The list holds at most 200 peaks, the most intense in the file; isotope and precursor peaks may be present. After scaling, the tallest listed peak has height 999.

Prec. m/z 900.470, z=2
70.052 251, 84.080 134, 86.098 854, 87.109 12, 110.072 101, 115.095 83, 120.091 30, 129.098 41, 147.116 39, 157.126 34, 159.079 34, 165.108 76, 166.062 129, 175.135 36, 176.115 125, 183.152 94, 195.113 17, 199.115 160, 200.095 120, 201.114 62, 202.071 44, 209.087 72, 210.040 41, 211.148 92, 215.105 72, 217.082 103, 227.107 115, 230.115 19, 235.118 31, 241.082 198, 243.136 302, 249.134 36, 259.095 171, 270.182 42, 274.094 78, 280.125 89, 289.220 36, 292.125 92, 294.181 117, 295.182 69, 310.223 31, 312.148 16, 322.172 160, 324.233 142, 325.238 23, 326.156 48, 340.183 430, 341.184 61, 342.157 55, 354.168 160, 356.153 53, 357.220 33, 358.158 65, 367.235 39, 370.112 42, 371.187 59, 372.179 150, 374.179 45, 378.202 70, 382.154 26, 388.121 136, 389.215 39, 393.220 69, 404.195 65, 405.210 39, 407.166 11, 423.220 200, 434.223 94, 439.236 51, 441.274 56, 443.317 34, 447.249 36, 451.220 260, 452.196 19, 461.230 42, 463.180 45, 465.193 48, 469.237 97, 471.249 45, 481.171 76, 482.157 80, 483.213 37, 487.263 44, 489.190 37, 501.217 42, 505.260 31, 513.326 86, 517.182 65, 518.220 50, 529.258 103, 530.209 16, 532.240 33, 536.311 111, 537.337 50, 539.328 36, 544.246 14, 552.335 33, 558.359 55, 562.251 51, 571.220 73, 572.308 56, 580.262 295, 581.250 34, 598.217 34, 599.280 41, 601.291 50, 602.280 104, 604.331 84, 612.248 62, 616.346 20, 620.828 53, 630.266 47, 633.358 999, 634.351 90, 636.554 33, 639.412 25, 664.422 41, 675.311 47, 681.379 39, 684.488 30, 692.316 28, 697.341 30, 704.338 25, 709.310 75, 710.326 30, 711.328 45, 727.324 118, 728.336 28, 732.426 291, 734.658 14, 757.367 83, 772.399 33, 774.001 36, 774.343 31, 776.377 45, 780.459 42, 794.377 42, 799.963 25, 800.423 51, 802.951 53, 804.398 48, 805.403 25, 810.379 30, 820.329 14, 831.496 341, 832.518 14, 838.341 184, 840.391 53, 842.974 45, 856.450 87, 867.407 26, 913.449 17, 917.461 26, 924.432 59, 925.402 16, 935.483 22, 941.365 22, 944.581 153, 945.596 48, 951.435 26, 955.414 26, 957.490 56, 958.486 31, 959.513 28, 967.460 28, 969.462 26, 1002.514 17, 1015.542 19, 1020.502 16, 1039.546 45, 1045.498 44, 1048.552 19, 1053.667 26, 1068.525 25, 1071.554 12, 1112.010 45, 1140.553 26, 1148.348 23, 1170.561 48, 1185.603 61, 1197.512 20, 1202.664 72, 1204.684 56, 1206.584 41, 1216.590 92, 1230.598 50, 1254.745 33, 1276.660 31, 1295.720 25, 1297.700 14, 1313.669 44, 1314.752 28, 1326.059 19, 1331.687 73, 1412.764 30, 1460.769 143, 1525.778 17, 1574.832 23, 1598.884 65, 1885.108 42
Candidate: EPIEEEEIVVPLEFK
Estimated probability: 0.99
Elemental formula: C83H130N16O28; Calculated monoisotopic mass: 1798.9240 Da; Bond coverage: 13 of 14; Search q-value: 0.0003; Source protein: Titin-like (LOC107964791, A0A7M7SPD7); Position in protein: 968-982
Peak annotations: 84.080 K-NH3 immonium, 86.098 L/I immonium, 147.116 y1+, 183.152 int(PI-CO), 199.115 a2+, 209.087 b2-H2O+, 211.148 int(PI), 227.107 b2+, 241.082 int(EE-H2O), 243.136 int(IE), 259.095 int(EE), 294.181 y2+, 322.172 b3-H2O+, 340.183 b3+, 341.184 b3+ M+1, 354.168 int(IEE-H2O), 372.179 int(IEE), 405.210 y3-H2O+, 423.220 y3+, 441.274 int(EIVV), 451.220 b4-H2O+, 469.237 b4+, 471.249 int(EEIV), 501.217 int(IEEE), 517.182 int(EEEE), 536.311 y4+, 537.337 y9++, 580.262 b5-H2O+, 616.346 y5-NH3+, 633.358 y5+, 634.351 y5+ M+1, 709.310 b6-H2O+, 727.324 b6+, 728.336 b6+ M+1, 732.426 y6+, 831.496 y7+, 838.341 b7-H2O+, 944.581 y8+, 945.596 y8+ M+1, 951.435 b8-H2O+, 969.462 b8+, 1068.525 b9+, 1185.603 y10-NH3+, 1202.664 y10+, 1313.669 y11-H2O+, 1331.687 y11+, 1460.769 y12+

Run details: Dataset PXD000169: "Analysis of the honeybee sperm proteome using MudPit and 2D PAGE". Sample: Apis mellifera. The study catalogues the proteins of honeybee sperm. Sperm was separated from seminal fluid of pooled ejaculates from sexually mature males and analysed by 2D PAGE with LC-MS of spots and by gel-free MudPIT. Conditions of this sample: material: sperm; time: adult male, 2-3 weeks after emergence; method: MudPIT, strong cation exchange then C18, Agilent QTOF. Digestion was done with trypsin.